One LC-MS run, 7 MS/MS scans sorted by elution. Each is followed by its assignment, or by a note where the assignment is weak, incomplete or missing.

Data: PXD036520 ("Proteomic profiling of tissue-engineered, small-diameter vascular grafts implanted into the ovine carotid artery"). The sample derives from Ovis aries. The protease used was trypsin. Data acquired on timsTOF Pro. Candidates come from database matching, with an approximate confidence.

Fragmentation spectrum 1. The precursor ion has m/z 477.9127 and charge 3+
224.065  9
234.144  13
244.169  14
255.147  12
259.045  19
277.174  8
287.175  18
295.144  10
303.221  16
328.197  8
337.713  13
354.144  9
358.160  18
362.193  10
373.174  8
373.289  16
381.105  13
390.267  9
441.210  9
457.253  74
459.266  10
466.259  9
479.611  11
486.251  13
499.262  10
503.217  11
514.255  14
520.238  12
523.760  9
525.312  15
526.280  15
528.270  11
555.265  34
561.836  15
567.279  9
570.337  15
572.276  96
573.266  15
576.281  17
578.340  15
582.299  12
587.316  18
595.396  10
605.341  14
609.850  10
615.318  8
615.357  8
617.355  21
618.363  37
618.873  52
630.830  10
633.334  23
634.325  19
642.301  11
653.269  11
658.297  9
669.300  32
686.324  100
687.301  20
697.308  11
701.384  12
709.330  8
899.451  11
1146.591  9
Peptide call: FKEDLLNN[+0.9840]GQPR
Estimated probability: 0.75
Also possible: none of these (prob. 0.25)
Labelled peaks: 686.324 [y6], 572.276 [y5], 457.253 [y4], 669.300 [y6-NH3], 633.334 [b5], 634.325 [y11-NH3^2], 358.160 [EDL internal], 514.255 [y9^2], 255.147 [y2-NH3], 520.238 [b4], 503.217 [b4-NH3], 373.174 [KED internal], 615.318 [b5-H2O]

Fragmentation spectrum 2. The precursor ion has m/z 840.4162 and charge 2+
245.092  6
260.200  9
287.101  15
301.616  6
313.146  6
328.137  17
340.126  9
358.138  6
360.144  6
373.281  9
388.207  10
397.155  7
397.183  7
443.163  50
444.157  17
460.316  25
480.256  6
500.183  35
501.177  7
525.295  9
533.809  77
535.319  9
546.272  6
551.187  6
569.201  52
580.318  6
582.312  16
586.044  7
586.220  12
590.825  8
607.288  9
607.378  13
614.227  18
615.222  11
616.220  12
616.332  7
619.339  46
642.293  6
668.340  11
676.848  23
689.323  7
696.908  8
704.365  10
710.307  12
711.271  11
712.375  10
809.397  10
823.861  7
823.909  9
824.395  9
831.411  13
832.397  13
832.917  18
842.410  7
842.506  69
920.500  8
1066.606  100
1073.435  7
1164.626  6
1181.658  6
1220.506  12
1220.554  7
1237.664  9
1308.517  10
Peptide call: C[+39.9949]LADGNPQPHFSIIK
Estimated probability: 0.75
Also possible: none of these (prob. 0.25)
Labelled peaks: 1066.606 [y9], 533.809 [y9^2], 443.163 [b4], 619.339 [y11^2], 500.183 [b5], 460.316 [y4], 676.848 [y12^2], 614.227 [b6], 328.137 [b3], 582.312 [y10-NH3^2], 287.101 [DGN internal], 831.411 [precursor-H2O^2], 607.378 [y5], 1220.506 [b11], 668.340 [y12-NH3^2], 711.271 [b7], 712.375 [y13^2], 260.200 [y2], 525.295 [y9-NH3^2], 373.281 [y3], 1237.664 [y11], 590.825 [y10^2], 397.183 [GNPQ internal], 1073.435 [b10], 358.138 [ADGN internal]

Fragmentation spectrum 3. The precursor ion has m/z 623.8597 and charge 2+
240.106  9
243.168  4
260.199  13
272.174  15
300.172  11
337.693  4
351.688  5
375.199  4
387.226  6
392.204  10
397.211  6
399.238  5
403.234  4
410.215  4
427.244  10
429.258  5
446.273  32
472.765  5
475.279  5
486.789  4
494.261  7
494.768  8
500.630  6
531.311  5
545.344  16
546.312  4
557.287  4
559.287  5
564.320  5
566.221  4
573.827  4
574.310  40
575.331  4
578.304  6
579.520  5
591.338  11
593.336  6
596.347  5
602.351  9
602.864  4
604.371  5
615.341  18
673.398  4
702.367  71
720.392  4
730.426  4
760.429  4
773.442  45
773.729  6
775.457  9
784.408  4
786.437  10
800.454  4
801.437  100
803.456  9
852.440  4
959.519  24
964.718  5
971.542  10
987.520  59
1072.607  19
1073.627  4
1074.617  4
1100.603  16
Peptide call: [+43.0058]-GRLGFQVWLK
Estimated probability: 0.85
Also possible: none of these (prob. 0.15)
Formula: C59H91N17O13 | Monoisotopic mass: 1245.6982 Da | Matched intensity: 72%
Labelled peaks: 801.437 [b7], 702.367 [b6], 987.520 [b8], 773.442 [a7], 574.310 [b5], 446.273 [y3], 959.519 [a8], 1072.607 [a9], 615.341 [precursor-NH3^2], 545.344 [y4], 1100.603 [b9], 272.174 [WL-CO internal], 260.199 [y2], 300.172 [WL internal], 427.244 [b4], 803.456 [y6-NH3], 240.106 [b2-NH3], 494.261 [b8^2], 399.238 [VWL internal], 351.688 [b6^2], 546.312 [a5], 673.398 [y5], 410.215 [b4-NH3], 243.168 [y2-NH3], 784.408 [b7-NH3], 557.287 [b5-NH3]

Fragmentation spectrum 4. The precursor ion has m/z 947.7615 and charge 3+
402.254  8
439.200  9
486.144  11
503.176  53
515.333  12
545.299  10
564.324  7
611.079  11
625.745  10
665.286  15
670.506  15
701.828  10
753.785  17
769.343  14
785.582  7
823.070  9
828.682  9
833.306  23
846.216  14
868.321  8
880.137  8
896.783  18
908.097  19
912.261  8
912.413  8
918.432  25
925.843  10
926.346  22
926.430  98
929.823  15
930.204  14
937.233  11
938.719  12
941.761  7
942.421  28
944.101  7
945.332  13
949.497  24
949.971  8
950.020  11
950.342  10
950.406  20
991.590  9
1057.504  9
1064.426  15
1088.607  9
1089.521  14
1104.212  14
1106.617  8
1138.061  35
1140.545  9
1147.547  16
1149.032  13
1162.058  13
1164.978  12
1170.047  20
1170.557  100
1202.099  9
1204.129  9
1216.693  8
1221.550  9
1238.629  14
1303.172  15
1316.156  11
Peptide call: C[+39.9949]C[+57.0215]AKPESERM[+15.9949]PC[+57.0215]TEDYLSLILNR
Estimated probability: 0.35
Also possible: none of these (prob. 0.65)
Labelled peaks: 926.430 [precursor-CH4SO^3], 503.176 [b4], 926.346 [b15^2 13C], 1170.047 [y19^2], 945.332 [b8], 515.333 [y4], 486.144 [b4-NH3], 545.299 [y9-NH3^2], 925.843 [b15^2], 1088.607 [y9-H2O], 823.070 [y20^3], 991.590 [y8], 868.321 [b14^2], 1106.617 [y9], 941.761 [precursor-H2O^3]

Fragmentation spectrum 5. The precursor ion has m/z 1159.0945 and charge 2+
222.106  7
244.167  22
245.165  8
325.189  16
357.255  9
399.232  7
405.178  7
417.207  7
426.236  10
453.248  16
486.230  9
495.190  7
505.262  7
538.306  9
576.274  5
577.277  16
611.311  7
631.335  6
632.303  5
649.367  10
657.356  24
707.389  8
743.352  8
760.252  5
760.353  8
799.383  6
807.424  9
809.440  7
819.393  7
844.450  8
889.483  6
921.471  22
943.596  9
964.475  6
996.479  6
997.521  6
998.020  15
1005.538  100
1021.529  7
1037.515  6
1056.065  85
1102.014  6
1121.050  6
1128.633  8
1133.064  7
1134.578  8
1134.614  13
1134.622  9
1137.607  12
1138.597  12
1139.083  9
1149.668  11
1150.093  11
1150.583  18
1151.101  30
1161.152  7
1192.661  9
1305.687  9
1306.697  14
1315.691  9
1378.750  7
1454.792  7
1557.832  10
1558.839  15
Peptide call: [+43.0058]-YTPVQQGPVGINVTYGGDAIPK
Estimated probability: 0.35
Also possible: none of these (prob. 0.65)
Labelled peaks: 1005.538 [y20^2], 1056.065 [y21^2], 657.356 [y7], 244.167 [y2], 921.471 [y9], 1150.583 [precursor-NH3^2], 325.189 [PVQ internal], 453.248 [PVQQ internal], 1558.839 [y16 13C], 1150.093 [precursor-H2O^2], 426.236 [TPVQ internal], 1557.832 [y16], 486.230 [b4-H2O], 357.255 [y3], 760.353 [b6], 1134.578 [y11], 405.178 [b3], 799.383 [b7-H2O], 996.479 [b9-NH3], 632.303 [b5]

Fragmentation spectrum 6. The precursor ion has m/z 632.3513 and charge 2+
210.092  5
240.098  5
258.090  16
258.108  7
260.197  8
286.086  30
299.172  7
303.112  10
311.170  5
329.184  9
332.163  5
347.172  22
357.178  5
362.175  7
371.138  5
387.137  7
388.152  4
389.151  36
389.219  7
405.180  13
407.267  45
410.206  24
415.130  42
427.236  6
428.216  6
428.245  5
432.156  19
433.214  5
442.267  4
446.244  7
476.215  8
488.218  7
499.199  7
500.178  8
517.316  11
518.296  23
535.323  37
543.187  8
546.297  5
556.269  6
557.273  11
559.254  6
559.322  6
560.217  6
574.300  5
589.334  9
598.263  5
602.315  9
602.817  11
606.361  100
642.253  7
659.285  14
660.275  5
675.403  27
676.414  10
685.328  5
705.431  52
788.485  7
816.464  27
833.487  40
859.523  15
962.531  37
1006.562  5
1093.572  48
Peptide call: [+43.0058]-TLM[+15.9949]ALGSLAVTK
Estimated probability: 0.35
Also possible: none of these (prob. 0.65)
Labelled peaks: 675.403 [y7], 859.523 [y9], 405.180 [b3], 476.215 [b4], 788.485 [y8], 1006.562 [y10]

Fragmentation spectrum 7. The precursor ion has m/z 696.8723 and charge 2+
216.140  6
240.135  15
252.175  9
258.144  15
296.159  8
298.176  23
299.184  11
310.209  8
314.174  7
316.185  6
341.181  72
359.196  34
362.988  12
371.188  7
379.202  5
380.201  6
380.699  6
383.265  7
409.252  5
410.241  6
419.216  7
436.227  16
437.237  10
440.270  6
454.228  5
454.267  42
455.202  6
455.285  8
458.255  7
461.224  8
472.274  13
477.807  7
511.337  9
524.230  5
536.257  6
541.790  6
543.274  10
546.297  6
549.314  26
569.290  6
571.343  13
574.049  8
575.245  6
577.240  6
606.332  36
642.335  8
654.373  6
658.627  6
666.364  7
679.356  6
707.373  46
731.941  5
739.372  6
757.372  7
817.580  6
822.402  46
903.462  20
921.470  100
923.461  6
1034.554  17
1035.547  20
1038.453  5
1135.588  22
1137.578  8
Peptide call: [+43.0058]-TLTIVDTGIGMTK
Estimated probability: 0.70
Also possible: [+43.0058]-TLTLVDTGIGMTK (prob. 0.20)
These differ only by I and L, which have the same mass.
Labelled peaks (best match): 921.470 [y9], 341.181 [b3-H2O], 822.402 [y8], 707.373 [y7], 454.267 [b4-H2O], 606.332 [y6], 359.196 [b3], 549.314 [y5], 1135.588 [y11], 903.462 [y9-H2O], 1034.554 [y10], 436.227 [y4], 258.144 [b2], 240.135 [b2-H2O], 472.274 [b4], 571.343 [b5], 379.202 [y3]